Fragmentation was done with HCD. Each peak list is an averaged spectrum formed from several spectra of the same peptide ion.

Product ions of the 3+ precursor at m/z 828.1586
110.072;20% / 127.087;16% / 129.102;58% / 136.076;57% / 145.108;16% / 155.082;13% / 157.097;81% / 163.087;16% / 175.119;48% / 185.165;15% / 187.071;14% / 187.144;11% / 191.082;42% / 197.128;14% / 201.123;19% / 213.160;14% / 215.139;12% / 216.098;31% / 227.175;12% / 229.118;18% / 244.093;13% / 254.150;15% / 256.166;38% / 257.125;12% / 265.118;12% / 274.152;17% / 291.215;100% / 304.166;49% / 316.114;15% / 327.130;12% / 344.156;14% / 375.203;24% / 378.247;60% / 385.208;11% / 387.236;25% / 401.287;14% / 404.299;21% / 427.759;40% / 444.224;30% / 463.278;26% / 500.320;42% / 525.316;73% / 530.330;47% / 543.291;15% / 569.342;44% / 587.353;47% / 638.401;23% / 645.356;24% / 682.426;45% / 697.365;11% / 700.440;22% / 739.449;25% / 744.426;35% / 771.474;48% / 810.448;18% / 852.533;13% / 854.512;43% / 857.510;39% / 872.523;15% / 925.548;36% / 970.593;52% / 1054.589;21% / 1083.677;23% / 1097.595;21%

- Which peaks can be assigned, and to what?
  175.119 (y(1)) | 401.287 (y(3)) | 530.330 (y(4)) | 645.356 (y(5)) | 744.426 (y(6)) | 857.510 (y(7)) | 970.593 (y(8)) | 1083.677 (y(9)) | 274.152 (b(1)) | 387.236 (b(2)) | 500.320 (b(3)) | 587.353 (b(4)) | 700.440 (b(5)) | 771.474 (b(6)) | 872.523 (b(7)) | 569.342 (b(4)-H2O) | 682.426 (b(5)-H2O) | 854.512 (b(7)-H2O) | 925.548 (b(8)-H2O) | 344.156 (int SQQ) | 145.108 (cleaved tag)

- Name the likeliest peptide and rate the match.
  [iTRAQ4plex]-EILSIATAISQQILLVDEIIR [confident]

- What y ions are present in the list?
  y1, y3, y4, y5, y6, y7, y8 and y9.

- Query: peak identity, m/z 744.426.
  Peak at m/z 744.426, assigned y(6): the last 6 residues (VDEIIR), charge 1+.

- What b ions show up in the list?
  b1, b2, b3, b4, b5, b6 and b7.